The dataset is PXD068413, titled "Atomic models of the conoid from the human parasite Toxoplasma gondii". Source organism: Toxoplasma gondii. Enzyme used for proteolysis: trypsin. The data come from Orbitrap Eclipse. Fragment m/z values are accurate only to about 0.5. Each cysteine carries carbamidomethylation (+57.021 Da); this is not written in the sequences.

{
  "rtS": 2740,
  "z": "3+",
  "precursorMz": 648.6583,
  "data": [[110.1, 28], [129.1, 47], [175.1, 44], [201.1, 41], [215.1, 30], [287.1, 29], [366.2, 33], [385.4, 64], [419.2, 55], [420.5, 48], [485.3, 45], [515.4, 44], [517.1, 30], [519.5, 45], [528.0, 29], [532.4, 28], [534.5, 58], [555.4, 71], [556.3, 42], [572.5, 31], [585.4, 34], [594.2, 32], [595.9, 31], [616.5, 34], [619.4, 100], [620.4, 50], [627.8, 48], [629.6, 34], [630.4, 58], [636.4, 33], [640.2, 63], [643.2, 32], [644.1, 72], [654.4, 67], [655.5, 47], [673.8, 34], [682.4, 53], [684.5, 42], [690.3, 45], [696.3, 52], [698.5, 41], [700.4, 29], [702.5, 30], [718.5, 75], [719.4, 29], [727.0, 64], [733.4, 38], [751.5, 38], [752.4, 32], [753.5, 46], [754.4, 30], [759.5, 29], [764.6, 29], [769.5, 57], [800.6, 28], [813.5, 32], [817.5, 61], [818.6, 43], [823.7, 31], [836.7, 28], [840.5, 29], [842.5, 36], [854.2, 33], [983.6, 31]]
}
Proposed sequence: QQQQGGAAAESAVVSIPM[+15.9949]R (prob. 99%)
Mods: oxidation on M18
Formula: C79H134N26O29S
Calculated monoisotopic mass: 1942.9531 Da
Share of listed intensity explained: 26%
Cleavages seen: 10 of 18
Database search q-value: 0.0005
Protein's organism: Toxoplasma gondii
Precursor neutral mass: 1942.953 Da
Residues the ladder does not order: Q4-A8, S11-A12, P17-M18
What each peak is:
- 175.1: y1
- 385.4: b3
- 419.2: y3
- 485.3: b10^2
- 532.4: y4
- 619.4: y5
- 620.4: y5 M+1
- 700.4: y6-H2O
- 718.5: y6
- 719.4: y6 M+1
- 769.5: b8
- 800.6: y7-NH3
- 817.5: y7
- 840.5: b9